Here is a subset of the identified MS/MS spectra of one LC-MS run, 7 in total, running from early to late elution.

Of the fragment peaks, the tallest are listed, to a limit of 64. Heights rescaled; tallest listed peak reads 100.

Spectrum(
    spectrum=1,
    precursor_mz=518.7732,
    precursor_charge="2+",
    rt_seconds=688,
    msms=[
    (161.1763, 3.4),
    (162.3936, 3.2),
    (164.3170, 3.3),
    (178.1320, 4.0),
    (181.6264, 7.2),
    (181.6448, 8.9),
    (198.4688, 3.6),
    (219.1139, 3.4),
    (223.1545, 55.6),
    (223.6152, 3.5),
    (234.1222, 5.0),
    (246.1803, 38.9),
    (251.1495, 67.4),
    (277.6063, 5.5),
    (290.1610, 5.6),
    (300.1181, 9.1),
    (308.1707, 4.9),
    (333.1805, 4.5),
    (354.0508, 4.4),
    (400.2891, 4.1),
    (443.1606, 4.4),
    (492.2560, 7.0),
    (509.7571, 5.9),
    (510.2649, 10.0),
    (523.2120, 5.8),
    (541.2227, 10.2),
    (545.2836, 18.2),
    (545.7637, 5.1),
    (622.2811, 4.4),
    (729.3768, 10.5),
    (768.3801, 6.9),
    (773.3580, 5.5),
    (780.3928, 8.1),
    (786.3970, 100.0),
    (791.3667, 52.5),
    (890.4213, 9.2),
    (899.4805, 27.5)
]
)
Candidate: HLGPSPSDVK
Assignment confidence: near certain, 99%
Modifications: none | Formula: C45H73N13O15
Identified fragments: 223.1545 -> a2, 246.1803 -> y2, 251.1495 -> b2, 290.1610 -> b3-H2O, 300.1181 -> int(PSD), 308.1707 -> b3, 492.2560 -> b5, 510.2649 -> p-NH3(2+), 729.3768 -> y7, 768.3801 -> y8-H2O, 773.3580 -> b8-H2O, 786.3970 -> y8, 791.3667 -> b8, 899.4805 -> y9

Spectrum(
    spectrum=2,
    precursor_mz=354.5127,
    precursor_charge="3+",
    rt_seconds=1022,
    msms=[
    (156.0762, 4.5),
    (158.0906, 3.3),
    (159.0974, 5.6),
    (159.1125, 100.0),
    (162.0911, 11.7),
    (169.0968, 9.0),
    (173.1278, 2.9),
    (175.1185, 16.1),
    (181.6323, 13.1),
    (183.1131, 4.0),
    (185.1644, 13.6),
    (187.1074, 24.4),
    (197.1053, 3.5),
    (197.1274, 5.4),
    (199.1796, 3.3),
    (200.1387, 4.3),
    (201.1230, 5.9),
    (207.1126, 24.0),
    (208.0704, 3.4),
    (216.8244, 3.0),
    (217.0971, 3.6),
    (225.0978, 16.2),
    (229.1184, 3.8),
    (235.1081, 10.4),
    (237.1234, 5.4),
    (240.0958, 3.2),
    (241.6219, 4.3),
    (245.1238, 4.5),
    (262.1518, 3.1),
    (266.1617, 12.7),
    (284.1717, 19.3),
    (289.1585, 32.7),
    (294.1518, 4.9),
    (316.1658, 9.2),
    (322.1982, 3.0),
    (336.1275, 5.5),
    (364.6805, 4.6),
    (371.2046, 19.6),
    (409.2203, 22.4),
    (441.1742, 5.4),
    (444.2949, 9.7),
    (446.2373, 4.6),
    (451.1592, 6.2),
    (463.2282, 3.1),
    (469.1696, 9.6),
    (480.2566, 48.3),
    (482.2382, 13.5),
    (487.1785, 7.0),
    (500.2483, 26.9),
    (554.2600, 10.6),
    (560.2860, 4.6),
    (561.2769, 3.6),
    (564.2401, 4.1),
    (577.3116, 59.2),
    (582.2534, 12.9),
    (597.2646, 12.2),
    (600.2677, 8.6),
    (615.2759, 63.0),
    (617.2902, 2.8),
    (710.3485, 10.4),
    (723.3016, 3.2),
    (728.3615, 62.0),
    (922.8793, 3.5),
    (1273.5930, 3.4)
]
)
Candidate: FSVIDESHK
Assignment confidence: near certain, 99%
Modifications: none | Formula: C47H72N12O16
Identified fragments: 207.1126 -> a2, 217.0971 -> b2-H2O, 235.1081 -> b2, 241.6219 -> y4-H2O(2+), 266.1617 -> y2-H2O, 284.1717 -> y2, 316.1658 -> b3-H2O, 364.6805 -> y6(2+), 371.2046 -> y3, 469.1696 -> int(DESH), 482.2382 -> y4-H2O, 500.2483 -> y4, 597.2646 -> y5-H2O, 615.2759 -> y5, 710.3485 -> y6-H2O, 728.3615 -> y6

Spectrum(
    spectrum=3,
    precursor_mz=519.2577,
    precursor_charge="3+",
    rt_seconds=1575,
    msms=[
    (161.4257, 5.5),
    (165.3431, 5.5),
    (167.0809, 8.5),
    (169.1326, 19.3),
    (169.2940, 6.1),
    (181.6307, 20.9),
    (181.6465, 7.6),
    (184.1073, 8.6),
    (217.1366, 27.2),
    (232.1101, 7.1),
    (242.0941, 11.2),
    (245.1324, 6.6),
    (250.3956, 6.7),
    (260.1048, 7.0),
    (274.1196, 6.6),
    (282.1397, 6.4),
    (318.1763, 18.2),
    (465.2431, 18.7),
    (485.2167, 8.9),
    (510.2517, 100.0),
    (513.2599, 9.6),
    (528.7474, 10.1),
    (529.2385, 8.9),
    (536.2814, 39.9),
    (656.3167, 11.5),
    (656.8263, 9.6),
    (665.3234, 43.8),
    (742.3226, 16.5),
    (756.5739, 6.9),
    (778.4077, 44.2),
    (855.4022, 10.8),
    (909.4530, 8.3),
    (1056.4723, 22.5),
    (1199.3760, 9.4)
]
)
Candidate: IMAALSNLNDSNHR
Assignment confidence: very likely, 90%
Modifications: none | Formula: C63H106N22O22S
Identified fragments: 217.1366 -> a2, 245.1324 -> b2, 274.1196 -> int(MAA), 513.2599 -> y4, 528.7474 -> y9(2+), 656.3167 -> y12(2+), 742.3226 -> y6, 855.4022 -> y7, 1056.4723 -> y9

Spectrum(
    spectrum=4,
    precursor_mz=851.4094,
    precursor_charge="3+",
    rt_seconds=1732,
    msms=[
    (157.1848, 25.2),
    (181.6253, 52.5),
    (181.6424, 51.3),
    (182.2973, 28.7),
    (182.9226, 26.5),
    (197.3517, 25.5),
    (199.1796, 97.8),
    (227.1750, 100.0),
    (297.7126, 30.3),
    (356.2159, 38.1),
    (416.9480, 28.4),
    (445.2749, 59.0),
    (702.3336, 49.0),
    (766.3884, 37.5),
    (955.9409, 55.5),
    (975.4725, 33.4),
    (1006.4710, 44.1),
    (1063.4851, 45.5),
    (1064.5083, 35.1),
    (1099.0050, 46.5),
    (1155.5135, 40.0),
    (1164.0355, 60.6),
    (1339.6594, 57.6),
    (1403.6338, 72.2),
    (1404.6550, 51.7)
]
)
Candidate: ILEANTTDYKPAEQM(+15.99)EAADAGVAK
Assignment confidence: very likely, 90%
Modifications: oxidation on M15 | Formula: C108H174N28O41S
Identified fragments: 199.1796 -> a2, 227.1750 -> b2, 356.2159 -> b3, 445.2749 -> y5, 702.3336 -> y14(2+), 955.9409 -> y18(2+), 1006.4710 -> y19(2+), 1063.4851 -> y20(2+), 1099.0050 -> y21(2+), 1403.6338 -> y14

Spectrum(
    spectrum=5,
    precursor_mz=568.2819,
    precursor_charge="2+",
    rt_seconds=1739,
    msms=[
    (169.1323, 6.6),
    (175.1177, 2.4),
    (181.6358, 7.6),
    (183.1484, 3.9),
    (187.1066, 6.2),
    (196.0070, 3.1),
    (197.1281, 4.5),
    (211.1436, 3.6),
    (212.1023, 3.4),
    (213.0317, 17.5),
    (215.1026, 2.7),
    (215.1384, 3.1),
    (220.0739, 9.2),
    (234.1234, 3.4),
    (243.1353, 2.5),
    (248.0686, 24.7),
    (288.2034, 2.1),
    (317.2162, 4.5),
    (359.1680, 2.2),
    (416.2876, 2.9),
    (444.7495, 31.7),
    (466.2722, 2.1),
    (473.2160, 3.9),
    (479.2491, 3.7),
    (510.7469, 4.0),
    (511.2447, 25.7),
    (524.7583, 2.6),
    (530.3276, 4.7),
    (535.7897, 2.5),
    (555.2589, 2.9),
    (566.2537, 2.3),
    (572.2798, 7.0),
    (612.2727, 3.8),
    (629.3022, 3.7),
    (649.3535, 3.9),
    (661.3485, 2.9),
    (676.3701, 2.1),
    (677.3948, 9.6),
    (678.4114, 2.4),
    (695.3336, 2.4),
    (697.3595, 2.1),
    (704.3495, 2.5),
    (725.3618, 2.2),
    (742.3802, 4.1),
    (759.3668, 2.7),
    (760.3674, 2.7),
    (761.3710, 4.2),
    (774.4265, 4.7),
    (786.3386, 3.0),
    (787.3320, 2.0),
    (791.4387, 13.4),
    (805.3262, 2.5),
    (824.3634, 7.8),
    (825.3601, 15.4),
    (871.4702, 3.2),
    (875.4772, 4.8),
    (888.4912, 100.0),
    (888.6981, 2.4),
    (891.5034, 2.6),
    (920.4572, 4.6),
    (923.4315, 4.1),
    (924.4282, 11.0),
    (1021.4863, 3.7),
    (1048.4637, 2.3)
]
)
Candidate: SC(+57.02)PNFNVGIK
Assignment confidence: near certain, 99%
Modifications: carbamidomethylation on C2 | Formula: C49H78N14O15S
Identified fragments: 212.1023 -> int(PN), 220.0739 -> a2, 248.0686 -> b2, 317.2162 -> y3, 359.1680 -> int(PNF), 416.2876 -> y4, 444.7495 -> y8(2+), 473.2160 -> int(PNFN), 524.7583 -> y9(2+), 530.3276 -> y5, 572.2798 -> int(PNFNV), 629.3022 -> int(PNFNVG), 677.3948 -> y6, 791.4387 -> y7, 871.4702 -> y8-NH3, 888.4912 -> y8

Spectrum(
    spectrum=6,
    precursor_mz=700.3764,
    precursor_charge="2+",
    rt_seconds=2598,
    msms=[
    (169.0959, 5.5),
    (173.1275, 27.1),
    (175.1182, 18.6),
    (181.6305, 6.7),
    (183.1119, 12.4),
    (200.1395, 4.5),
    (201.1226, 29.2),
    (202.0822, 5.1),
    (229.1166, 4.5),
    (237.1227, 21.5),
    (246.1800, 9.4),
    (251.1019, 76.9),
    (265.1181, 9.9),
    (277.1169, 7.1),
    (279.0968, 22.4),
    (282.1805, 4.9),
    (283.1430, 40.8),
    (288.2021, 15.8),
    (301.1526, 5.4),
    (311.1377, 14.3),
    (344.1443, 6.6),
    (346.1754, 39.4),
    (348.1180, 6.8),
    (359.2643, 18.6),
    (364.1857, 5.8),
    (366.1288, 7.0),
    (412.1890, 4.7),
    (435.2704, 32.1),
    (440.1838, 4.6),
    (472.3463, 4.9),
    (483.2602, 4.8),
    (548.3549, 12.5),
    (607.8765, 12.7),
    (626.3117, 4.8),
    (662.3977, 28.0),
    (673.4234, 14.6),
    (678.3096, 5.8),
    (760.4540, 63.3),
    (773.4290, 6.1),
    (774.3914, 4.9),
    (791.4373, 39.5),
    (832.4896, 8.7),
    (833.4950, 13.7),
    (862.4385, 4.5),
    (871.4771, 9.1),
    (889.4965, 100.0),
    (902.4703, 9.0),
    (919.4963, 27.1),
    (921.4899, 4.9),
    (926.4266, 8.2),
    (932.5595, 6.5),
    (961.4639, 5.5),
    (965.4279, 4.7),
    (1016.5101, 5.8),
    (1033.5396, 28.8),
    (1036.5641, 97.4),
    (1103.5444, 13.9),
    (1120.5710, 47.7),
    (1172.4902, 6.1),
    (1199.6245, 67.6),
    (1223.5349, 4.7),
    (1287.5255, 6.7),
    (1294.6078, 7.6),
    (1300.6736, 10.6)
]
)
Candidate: VTYFESSNILVK
Assignment confidence: near certain, 99%
Modifications: none | Formula: C65H102N14O20
Identified fragments: 173.1275 -> a2, 183.1119 -> b2-H2O, 201.1226 -> b2, 202.0822 -> int(SN), 237.1227 -> int(TY-CO), 246.1800 -> y2, 265.1181 -> int(TY), 277.1169 -> int(FE), 283.1430 -> int(YF-CO), 311.1377 -> int(YF), 346.1754 -> b3-H2O, 359.2643 -> y3, 364.1857 -> b3, 440.1838 -> int(YFE), 472.3463 -> y4, 673.4234 -> y6, 760.4540 -> y7, 889.4965 -> y8, 1036.5641 -> y9, 1199.6245 -> y10, 1300.6736 -> y11
Probable second peptide in the scan: DYSNQENLFLR, 2+, precursor 699.84. Ions: 175.1182 -> y1, 279.0968 -> b2, 288.2021 -> y2, 366.1288 -> b3, 435.2704 -> y3, 548.3549 -> y4, 662.3977 -> y5, 791.4373 -> y6, 919.4963 -> y7, 1033.5396 -> y8, 1120.5710 -> y9

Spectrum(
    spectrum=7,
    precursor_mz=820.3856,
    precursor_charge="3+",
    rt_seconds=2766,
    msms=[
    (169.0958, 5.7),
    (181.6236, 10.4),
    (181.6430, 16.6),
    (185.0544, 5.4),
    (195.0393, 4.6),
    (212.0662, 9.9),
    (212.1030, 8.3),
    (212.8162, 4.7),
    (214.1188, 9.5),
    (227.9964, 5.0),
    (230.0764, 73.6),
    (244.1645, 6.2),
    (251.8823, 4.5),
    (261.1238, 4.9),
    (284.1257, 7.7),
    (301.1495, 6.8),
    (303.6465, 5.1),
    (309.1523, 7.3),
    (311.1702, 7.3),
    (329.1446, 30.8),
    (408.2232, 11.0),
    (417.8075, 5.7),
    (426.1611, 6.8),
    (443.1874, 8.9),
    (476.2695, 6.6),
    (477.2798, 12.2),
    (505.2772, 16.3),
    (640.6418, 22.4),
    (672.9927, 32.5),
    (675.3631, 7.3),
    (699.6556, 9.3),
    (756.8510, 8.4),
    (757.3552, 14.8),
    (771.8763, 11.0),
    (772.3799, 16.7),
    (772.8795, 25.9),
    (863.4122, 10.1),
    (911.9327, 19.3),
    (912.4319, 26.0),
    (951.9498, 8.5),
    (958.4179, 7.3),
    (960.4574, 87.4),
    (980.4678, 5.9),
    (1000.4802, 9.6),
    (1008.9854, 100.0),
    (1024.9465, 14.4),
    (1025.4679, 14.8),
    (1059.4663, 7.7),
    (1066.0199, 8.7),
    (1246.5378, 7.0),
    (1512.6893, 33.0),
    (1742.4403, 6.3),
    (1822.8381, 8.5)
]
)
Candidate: DNVNPPPNVPGIWTHDDDESLK
Assignment confidence: very likely, 90%
Modifications: none | Formula: C107H159N29O38
Identified fragments: 212.0662 -> b2-H2O, 212.1030 -> int(NP), 214.1188 -> int(NV), 230.0764 -> b2, 301.1495 -> a3, 311.1702 -> int(VNP), 329.1446 -> b3, 408.2232 -> int(VNPP), 426.1611 -> b4-NH3, 443.1874 -> b4, 476.2695 -> y4, 505.2772 -> int(PPPNV), 756.8510 -> y13(2+), 757.3552 -> y13(2+) M+1, 863.4122 -> y15(2+), 911.9327 -> y16(2+), 912.4319 -> y16(2+) M+1, 951.9498 -> y17-NH3(2+), 958.4179 -> y8, 960.4574 -> y17(2+), 1000.4802 -> y18-NH3(2+), 1008.9854 -> y18(2+), 1059.4663 -> y9, 1512.6893 -> y13, 1822.8381 -> y16

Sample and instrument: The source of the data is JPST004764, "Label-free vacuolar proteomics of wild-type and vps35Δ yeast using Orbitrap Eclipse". The sample is from Saccharomyces cerevisiae. Sample details: strain: BY4741; material: isolated vacuoles; genotype: vps35 deletion; time: stationary phase. Digested with trypsin. The measurements used Orbitrap Eclipse as the mass spectrometer and HCD for fragmentation.